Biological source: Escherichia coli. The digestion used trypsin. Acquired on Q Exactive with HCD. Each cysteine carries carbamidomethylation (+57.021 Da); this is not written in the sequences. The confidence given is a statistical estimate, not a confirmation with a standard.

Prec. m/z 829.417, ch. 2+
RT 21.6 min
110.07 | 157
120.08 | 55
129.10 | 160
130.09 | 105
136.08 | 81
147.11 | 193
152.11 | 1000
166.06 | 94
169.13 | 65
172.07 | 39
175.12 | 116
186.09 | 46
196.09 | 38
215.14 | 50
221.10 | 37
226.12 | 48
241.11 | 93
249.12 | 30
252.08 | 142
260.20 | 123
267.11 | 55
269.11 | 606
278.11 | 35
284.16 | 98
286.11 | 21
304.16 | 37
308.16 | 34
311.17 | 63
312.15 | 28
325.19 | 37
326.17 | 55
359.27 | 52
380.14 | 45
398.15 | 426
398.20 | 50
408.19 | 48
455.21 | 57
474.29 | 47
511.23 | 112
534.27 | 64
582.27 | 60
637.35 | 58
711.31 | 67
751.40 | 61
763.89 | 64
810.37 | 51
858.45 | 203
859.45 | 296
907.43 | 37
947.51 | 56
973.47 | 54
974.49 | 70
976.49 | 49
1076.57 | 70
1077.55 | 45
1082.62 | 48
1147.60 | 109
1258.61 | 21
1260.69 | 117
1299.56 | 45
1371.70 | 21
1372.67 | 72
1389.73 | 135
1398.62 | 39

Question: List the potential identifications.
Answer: MHELAEK(cr)NYDVIK [secure, 99%]

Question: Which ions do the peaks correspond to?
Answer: 110.07 imm H, 129.10 y1-H2O, 130.09 y1-NH3, 136.08 imm Y, 147.11 y1, 241.11 a2, 260.20 y2, 267.11 int(HE), 269.11 b2, 278.11 int(NY), 308.16 int(EK(cr)-H2O), 311.17 int(K(cr)N), 326.17 int(EK(cr)), 359.27 y3, 380.14 b3-H2O, 398.15 b3, 474.29 y4, 511.23 b4, 582.27 b5, 637.35 y5, 711.31 b6, 751.40 y6, 763.89 y12(2+), 907.43 b7, 947.51 y7, 1076.57 y8, 1147.60 y9, 1260.69 y10, 1299.56 b10, 1371.70 y11-H2O, 1389.73 y11, 1398.62 b11

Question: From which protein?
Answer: Threonine--tRNA ligase (thrS, Q8XE27), residues 124 to 136.

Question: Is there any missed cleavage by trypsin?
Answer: There are none.

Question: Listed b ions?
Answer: b2, b3, b4, b5, b6, b7, b10 and b11.